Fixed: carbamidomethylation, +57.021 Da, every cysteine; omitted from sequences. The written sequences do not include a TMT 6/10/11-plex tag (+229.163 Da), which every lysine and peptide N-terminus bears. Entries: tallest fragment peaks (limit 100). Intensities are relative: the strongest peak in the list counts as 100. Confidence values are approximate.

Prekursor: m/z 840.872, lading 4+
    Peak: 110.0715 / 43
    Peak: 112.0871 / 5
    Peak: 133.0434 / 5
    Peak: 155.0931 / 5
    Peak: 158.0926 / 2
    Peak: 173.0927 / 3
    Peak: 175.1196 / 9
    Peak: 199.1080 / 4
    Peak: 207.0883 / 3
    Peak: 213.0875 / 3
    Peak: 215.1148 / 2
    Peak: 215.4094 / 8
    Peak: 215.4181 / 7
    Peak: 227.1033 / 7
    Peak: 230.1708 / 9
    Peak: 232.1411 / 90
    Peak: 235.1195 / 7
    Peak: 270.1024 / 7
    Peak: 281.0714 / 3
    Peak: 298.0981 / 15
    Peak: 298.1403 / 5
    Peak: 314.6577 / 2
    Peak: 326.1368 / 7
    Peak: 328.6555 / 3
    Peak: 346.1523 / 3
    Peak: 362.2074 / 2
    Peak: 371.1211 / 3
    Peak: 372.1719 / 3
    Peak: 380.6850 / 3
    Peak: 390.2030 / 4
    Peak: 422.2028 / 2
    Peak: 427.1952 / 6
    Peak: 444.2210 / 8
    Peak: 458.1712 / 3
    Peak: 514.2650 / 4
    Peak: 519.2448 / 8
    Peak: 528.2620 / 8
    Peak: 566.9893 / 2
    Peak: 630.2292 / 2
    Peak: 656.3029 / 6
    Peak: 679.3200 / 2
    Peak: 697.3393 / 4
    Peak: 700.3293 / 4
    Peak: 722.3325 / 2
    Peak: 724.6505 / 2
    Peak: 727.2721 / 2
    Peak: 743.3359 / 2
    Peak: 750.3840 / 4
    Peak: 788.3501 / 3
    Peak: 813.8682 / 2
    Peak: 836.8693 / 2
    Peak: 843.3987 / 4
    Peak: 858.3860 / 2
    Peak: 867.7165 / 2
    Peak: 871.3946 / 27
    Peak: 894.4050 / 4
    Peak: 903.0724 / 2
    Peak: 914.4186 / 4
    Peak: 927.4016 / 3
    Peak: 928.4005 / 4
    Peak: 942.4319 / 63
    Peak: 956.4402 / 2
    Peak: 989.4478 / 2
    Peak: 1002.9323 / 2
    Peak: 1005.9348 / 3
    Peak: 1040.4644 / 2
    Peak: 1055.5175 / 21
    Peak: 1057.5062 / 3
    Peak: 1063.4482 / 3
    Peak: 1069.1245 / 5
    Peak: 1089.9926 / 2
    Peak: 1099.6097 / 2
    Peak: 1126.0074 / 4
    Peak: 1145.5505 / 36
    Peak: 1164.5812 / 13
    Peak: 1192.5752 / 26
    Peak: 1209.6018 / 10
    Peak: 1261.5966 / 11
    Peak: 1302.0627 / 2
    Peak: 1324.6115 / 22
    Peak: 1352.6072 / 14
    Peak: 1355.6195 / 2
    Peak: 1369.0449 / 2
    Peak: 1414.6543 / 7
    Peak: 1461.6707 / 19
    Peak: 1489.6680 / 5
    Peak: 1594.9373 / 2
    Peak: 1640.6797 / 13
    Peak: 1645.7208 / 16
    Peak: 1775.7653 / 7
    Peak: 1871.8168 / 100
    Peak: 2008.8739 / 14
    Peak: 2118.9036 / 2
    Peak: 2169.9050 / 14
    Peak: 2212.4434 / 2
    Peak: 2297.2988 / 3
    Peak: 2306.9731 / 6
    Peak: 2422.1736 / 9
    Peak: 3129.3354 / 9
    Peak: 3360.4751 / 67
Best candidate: CEHSQALHCHPEACGPDATCVNRPDGR
Estimated confidence: 99%
Mods: only the fixed ones
Chemical formula: C131[13C]4H211N46[15N]O46S4
Intensity explained: 79%
Bond coverage: 17 of 26
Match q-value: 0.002
Protein match: Basement membrane-specific heparan sulfate proteoglycan core protein (HSPG2, P98160)
Residues: 3880-3906
Species: Homo sapiens
Neutral mass: 3359.459 Da
Residues the ladder does not order: P11-E12, A13-C14, P16-D17, A18-R23, P24-D25
Peak labels:
* 110.07 = imm H
* 112.09 = imm R-NH3
* 133.04 = imm C(cam)
* 158.09 = y1-NH3
* 173.09 = internal AT
* 175.12 = y1
* 199.11 = internal PE-CO
* 213.09 = internal PD
* 215.11 = y2-NH3
* 227.10 = internal PE
* 230.17 = tag ion
* 232.14 = y2
* 235.12 = internal HP
* 270.10 = internal HC-CO
* 298.10 = internal HC
* 298.14 = internal PEA
* 328.66 = b3++
* 362.21 = a1
* 372.17 = b4++
* 390.20 = b1
* 427.20 = y4-NH3
* 444.22 = y4
* 458.17 = internal PEAC
* 519.24 = b2
* 528.26 = b7++
* 656.30 = b3
* 679.32 = y12++
* 697.34 = y6-NH3
* 743.34 = b4
* 843.40 = a5
* 858.39 = b12++
* 871.39 = b5
* 927.40 = y17-H2O++
* 942.43 = b6
* 956.44 = y8-NH3
* 1055.52 = b7
* 1145.55 = y10
* 1164.58 = a8
* 1192.58 = b8
* 1324.61 = a9
* 1352.61 = b9
* 1414.65 = y13
* 1461.67 = a10
* 1489.67 = b10
* 1645.72 = y15
* 1871.82 = y17
* 2008.87 = y18
* 3129.34 = b25
* 3360.48 = prec

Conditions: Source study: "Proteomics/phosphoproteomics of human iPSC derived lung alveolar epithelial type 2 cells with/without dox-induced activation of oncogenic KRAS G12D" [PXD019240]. Taxon: Homo sapiens. Conditions of this sample: strain: iPSC line with NKX2-1 GFP and SFTPC tdTomato reporters; material: iPSC-derived alveolar epithelial type 2 cells; genotype: doxycycline-inducible KRAS G12D in AAVS1; extract: whole proteome; tmt mix: doxycycline vs vehicle. The peptides result from digestion with trypsin. The peptides were measured on Q Exactive HF-X. Note that fragments of known charge are reported as if singly charged.